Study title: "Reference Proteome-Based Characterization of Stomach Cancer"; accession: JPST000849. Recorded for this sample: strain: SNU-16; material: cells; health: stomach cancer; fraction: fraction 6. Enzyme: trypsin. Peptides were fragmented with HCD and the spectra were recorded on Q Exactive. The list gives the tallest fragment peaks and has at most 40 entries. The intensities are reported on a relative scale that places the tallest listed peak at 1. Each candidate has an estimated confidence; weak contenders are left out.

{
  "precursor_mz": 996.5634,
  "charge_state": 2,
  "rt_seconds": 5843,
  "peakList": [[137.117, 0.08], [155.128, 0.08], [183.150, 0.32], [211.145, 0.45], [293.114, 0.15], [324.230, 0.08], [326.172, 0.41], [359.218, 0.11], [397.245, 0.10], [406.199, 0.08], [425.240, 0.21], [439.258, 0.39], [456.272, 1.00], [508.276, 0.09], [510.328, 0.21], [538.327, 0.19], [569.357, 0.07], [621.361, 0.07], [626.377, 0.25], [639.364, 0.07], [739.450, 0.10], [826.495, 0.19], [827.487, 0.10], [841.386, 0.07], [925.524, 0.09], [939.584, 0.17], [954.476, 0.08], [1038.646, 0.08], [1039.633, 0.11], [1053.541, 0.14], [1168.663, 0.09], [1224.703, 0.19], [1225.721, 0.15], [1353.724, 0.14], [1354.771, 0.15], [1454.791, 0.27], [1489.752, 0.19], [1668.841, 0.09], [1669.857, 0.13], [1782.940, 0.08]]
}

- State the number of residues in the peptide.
  Residue count: 19.

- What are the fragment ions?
  456.272 is y4; 211.145 is b2; 326.172 is int. PID; 439.258 is b4; 183.150 is a2; 1454.791 is y14; 626.377 is y6; 510.328 is a5; 425.240 is int. PIDV; 538.327 is b5; 826.495 is y8; 1224.703 is y12; 939.584 is y9; 1053.541 is b10; 359.218 is y3; 739.450 is y7; 954.476 is b9; 324.230 is b3; 137.117 is y1-H2O; 155.128 is y1; 1038.646 is y10; 639.364 is b6; 569.357 is y5; 621.361 is b6-H2O

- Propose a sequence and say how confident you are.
  LPIDVTEGEVISLGLPFGK(+8.01)
How sure: 99%

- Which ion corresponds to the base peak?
  m/z 456.272 is assigned as y4, that is, the last 4 residues (PFGK), charge 1+.

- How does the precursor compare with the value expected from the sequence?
  Against the calculated m/z of 996.5608, the error is +2.6 ppm.